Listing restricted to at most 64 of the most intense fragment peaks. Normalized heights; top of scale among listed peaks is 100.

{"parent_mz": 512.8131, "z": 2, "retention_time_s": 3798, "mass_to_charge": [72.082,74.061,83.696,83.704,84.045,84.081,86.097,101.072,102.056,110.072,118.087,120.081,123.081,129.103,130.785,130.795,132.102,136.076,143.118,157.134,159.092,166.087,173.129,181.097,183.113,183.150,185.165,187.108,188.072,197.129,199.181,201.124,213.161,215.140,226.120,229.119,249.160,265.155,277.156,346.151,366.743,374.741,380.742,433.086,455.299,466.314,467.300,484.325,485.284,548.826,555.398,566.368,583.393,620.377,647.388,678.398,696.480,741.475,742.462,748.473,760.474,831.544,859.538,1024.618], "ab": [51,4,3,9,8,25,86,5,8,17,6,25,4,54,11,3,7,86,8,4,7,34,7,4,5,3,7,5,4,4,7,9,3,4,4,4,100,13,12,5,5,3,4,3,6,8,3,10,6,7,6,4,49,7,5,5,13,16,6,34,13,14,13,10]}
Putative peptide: YIKNKLVF (0.98)
Modified residues: none
Elemental formula: C51H81N11O11
Explained intensity: 62%
Backbone bonds with an ion: 5 of 7
From protein: Dolichyl-diphosphooligosaccharide--protein glycosyltransferase subunit STT3B (STT3B, Q8TCJ2)
Position in protein: 808-815
Protein's organism: Homo sapiens
Residues whose order the peaks leave open: Y1-I2, N4-K5
Peak assignments:
- y(1), 166.087
- y(2), 265.155
- y(5), 620.377
- y(6), 748.473
- y(6)^2, 374.741
- b(2), 277.156
- b(5), 647.388
- b(6), 760.474
- b(6)^2, 380.742
- b(7), 859.538
- b(6)-18, 742.462
- a(2), 249.160
- a(7), 831.544
- p, 1024.618
- LV-28 internal, 185.165
- LV internal, 213.161
- NKLV internal, 455.299
- IKNK internal, 484.325
- imm V, 72.082
- imm K-17, 84.081
- imm L/I, 86.097
- imm F, 120.081
- imm Y, 136.076

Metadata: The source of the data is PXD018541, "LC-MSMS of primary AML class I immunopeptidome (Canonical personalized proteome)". In terms of species, the sample is from Homo sapiens. Digestion enzyme: none used. Note that the instrument was Q Exactive HF.